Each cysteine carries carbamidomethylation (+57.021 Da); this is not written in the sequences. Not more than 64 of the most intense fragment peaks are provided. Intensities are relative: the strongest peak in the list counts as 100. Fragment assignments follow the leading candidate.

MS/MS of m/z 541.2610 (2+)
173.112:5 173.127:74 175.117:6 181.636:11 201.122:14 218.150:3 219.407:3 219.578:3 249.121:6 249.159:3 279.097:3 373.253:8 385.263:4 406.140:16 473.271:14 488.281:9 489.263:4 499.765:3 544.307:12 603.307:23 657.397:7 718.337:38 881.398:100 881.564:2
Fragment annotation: {"a2": 173.127, "y1": 175.117, "b2": 201.122, "YD internal": 279.097, "y3": 373.253, "y4": 488.281, "y5": 603.307, "y6": 718.337, "y7": 881.398}
Putative IDs:
* SLYDDDVVR - 0.99
Chemical formula: C46H72N12O18
Precursor error: -1.2 ppm
Explained intensity: 74%
Bonds covered: 6 of 8
Organism: Saccharomyces cerevisiae
Order taken from the database: S1-L2

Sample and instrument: The sample was obtained from Saccharomyces cerevisiae. Vacuole isolation from stationary-phase cells; digestion with the Preomics iST kit; label-free DDA on an Orbitrap Eclipse with FAIMS (-45/-65 V); Proteome Discoverer search against UniProt yeast, 1% FDR. Experimental condition: strain: BY4741; material: isolated vacuoles; genotype: vps35 deletion; time: stationary phase. The proteins were cleaved with trypsin. MS2 spectra: HCD, acquired on Orbitrap Eclipse.